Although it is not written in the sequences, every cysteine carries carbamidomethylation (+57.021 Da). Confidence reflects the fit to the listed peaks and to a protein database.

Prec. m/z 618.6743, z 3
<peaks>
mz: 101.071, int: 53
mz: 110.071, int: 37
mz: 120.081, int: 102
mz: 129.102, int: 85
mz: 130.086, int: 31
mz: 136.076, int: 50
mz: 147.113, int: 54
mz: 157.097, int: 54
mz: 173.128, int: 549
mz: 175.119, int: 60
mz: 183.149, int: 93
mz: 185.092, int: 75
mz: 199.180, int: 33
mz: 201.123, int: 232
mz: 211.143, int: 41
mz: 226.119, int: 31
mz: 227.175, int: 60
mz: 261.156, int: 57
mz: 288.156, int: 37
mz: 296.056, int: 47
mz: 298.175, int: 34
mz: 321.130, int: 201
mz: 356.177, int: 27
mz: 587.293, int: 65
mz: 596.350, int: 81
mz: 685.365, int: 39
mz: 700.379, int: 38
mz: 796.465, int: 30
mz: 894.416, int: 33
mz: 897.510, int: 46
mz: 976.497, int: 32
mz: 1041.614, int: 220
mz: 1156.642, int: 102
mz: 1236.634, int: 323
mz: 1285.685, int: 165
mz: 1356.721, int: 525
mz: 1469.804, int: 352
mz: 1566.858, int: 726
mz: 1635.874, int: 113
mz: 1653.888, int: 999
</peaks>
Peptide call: TVSPLAEDLQVQIRER, firm, 99%
Mods: none | Explained intensity: 75% | Observed mass: 1853.001 Da | Peptide ends: one end was not made by the enzyme | Residues whose order the peaks leave open: T1-V2, L9-E15
Peak identities:
y14	1653.888
y13	1566.858
a2	173.128
y11	1356.721
y12	1469.804
b2	201.123
y8	1041.614
y10	1285.685
y14-H2O	1635.874
y9	1156.642
PL-CO internal	183.149
SP internal	185.092
y1	175.119
SP-CO internal	157.097
Q immonium	101.071
PL internal	211.143
b3	288.156
SPL internal	298.175

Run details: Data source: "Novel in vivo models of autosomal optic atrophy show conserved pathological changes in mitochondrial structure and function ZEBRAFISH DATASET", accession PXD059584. Organism(s): Danio rerio. Recorded for this sample: material: larval heads. The peptides come from proteins digested with trypsin. Run on Q Exactive. Processing: isotope clusters collapsed and converted to charge 1; other peaks left as measured.